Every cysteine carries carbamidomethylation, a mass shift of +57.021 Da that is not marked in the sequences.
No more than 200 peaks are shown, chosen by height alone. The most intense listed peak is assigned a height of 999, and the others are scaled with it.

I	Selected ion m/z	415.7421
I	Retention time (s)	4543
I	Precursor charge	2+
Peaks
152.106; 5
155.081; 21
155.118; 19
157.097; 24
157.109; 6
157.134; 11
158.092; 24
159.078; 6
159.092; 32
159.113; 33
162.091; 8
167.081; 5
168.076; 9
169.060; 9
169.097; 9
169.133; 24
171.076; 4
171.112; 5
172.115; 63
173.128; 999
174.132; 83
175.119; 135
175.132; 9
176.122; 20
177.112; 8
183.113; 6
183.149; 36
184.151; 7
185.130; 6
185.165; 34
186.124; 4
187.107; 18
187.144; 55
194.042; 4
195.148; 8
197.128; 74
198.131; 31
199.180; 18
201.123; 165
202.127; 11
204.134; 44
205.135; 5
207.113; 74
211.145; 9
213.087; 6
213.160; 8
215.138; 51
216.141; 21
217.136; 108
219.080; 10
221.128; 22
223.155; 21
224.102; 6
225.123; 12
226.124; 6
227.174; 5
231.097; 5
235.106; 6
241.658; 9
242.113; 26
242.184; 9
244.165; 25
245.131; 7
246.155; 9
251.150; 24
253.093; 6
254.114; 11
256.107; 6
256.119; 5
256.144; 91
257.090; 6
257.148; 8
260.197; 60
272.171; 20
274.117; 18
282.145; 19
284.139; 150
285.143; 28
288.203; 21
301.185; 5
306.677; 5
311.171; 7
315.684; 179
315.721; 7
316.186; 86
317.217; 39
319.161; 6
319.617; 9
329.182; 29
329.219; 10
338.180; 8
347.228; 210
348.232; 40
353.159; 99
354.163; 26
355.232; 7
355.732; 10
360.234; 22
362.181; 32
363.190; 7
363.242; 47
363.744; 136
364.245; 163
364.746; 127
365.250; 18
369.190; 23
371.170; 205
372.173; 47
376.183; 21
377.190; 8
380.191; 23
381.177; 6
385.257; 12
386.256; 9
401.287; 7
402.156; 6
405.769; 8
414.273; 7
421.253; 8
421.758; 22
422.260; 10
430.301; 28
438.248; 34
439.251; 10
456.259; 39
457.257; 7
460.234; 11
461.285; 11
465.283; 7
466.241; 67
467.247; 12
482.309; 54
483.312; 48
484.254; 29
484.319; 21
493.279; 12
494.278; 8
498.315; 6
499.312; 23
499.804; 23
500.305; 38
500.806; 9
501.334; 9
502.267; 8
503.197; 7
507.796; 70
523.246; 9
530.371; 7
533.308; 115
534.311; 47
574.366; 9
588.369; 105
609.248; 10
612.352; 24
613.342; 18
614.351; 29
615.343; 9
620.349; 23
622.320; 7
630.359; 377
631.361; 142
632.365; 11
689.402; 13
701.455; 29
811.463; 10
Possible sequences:
* TVPWSIK, very likely, 95%
PTMs: none
Monoisotopic mass: 829.4698 Da
Matched intensity: 55%
Backbone bonds with an ion: 4 of 6
Protein's organism: Ruegeria pomeroyi
Precursor neutral mass: 829.470 Da
Order not shown by the fragments: T1-V2, I6-K7
Annotated peaks:
m/z 159.092: immonium W
m/z 169.133: VP-CO internal
m/z 173.128: a(2)
m/z 174.132: a(2) iso1
m/z 183.113: b(2)-H2O
m/z 197.128: VP internal
m/z 201.123: b(2)
m/z 202.127: b(2) iso1
m/z 242.184: y(2)-H2O
m/z 256.107: WS-H2O internal
m/z 256.144: PW-CO internal
m/z 257.148: PW-CO internal iso1
m/z 260.197: y(2)
m/z 274.117: WS internal
m/z 284.139: PW internal
m/z 285.143: PW internal iso1
m/z 306.677: y(5)-H2O 2+
m/z 315.684: y(5) 2+
m/z 316.186: y(5) 2+ iso1
m/z 329.219: y(3)-H2O
m/z 347.228: y(3)
m/z 348.232: y(3) iso1
m/z 353.159: PWS-H2O internal
m/z 354.163: PWS-H2O internal iso1
m/z 371.170: PWS internal
m/z 372.173: PWS internal iso1
m/z 456.259: a(4)
m/z 466.241: b(4)-H2O
m/z 467.247: b(4)-H2O iso1
m/z 484.254: b(4)
m/z 533.308: y(4)
m/z 534.311: y(4) iso1
m/z 612.352: y(5)-H2O
m/z 630.359: y(5)
m/z 631.361: y(5) iso1
m/z 632.365: y(5) iso2

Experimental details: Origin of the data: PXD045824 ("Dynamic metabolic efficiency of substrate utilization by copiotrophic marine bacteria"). Organisms in this study: Alteromonas macleodii and Ruegeria pomeroyi DSS-3. Sample conditions: strain: DSS-3; material: cells; medium: acetate. Protein cleavage by trypsin. Recorded on Orbitrap Fusion.